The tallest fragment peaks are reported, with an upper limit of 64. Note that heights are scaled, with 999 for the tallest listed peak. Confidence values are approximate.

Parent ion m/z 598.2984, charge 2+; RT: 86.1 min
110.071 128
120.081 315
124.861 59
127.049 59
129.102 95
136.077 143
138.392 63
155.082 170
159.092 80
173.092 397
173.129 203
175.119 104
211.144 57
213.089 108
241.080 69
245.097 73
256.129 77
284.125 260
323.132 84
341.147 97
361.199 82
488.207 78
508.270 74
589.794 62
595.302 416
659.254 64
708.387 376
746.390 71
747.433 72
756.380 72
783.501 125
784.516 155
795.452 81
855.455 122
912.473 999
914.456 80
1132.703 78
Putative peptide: (+26)-EQGFLSFWR
Conf.: 85%
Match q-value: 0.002 | Organism: Mus musculus | Observed mass: 1194.582 Da | Residues whose order the peaks leave open: E1-Q2
Peak assignments: F immonium 120.08, W immonium 159.09, y_1 175.12, a_2 256.13, b_2 284.13, b_3-H2O 323.13, b_3 341.15, y_2 361.20, y_3 508.27, precursor-NH3^2 589.79, y_4 595.30, y_5 708.39, y_6 855.46, y_7 912.47

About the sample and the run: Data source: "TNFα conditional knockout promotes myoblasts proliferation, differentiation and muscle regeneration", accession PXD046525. This one is from Mus musculus. The sample: material: primary myoblasts; genotype: floxed control (Tnf flox); time: 2 days differentiation; extract: cytoplasmic protein fraction. The proteins were cleaved with trypsin. Instrument: Orbitrap Exploris 480; fragmentation: HCD.